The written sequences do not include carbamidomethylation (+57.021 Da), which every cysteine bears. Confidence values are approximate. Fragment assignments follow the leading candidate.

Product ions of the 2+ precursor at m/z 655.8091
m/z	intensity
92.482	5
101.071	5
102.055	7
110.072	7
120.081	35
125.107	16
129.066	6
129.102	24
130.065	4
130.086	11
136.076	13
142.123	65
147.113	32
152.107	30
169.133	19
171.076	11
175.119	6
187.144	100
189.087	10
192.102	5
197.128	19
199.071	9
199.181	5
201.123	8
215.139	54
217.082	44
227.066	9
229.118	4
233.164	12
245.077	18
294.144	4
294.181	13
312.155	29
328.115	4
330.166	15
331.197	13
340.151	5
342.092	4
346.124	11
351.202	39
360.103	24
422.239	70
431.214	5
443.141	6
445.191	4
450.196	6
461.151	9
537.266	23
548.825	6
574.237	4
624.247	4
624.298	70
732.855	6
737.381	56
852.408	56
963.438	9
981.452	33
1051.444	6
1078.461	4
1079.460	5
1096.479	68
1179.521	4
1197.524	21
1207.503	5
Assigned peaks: y1 +K = 147.113; y2 +F = 294.181; y3 +G = 351.202; y4 +A = 422.239; y5 +D = 537.266; y6 +S = 624.298; y7 +L = 737.381; y8 +D = 852.408; y9 +E = 981.452; y10 +D = 1096.479; y11 +T = 1197.524; b2 +LT = 215.139; b3 +D = 330.166; b5 +ED = 574.237; y1-H2O = 129.102; y1-NH3 = 130.086; y9-H2O = 963.438; y10-H2O = 1078.461; y10-NH3 = 1079.460; y11-H2O = 1179.521; b2-H2O = 197.128; b3-H2O = 312.155; a2 = 187.144; int. AG-CO = 101.071; int. AG = 129.066; int. TD-CO = 189.087; int. TD-H2O = 199.071; int. LS = 201.123; int. TD = 217.082; int. DE-H2O = 227.066; int. DL = 229.118; int. DE = 245.077; int. TDE-H2O = 328.115; int. DED-H2O = 342.092; int. TDE = 346.124; int. DED = 360.103; int. EDLS = 445.191; int. TDED = 461.151; imm E = 102.055; imm F = 120.081
Likeliest peptide: LTDEDLSDAGFK [99%]
Mods: none
Formula: C56H87N13O23
Calculated monoisotopic mass: 1309.6038 Da
Precursor mass error: -0.1 ppm
Explained intensity: 79%
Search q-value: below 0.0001
Protein: Dimethylglycine dehydrogenase, mitochondrial (dmgdh, A0A8C4DC00)
Location: 649-660
Precursor neutral mass: 1309.604 Da

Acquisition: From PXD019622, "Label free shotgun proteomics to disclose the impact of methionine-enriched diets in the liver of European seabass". Organism: Dicentrarchus labrax. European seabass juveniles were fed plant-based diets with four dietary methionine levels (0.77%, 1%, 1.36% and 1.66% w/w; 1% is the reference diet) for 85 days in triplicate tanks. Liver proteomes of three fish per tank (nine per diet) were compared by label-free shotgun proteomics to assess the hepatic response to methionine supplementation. Recorded for this sample: material: liver; time: 85 days of feeding. Protein digestion was performed with trypsin. Run on Q Exactive.